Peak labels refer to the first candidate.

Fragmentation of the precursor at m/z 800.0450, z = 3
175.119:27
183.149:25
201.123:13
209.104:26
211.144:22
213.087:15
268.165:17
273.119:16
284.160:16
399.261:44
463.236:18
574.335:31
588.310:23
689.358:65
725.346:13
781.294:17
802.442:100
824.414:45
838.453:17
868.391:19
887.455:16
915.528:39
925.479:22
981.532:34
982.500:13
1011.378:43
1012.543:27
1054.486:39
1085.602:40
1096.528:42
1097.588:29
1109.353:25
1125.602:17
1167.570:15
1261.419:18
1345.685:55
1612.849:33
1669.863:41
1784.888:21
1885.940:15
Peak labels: no ion series assigned
Suggested sequence: unassigned

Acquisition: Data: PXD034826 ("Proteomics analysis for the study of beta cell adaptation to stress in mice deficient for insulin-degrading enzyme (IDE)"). The origin of the sample is Mus musculus. Sample conditions: strain: NOD; material: pancreatic islets. Digestion of the proteins employed trypsin. Instrument used: timsTOF. Fragments with a clear isotope pattern were recalculated as singly charged ions.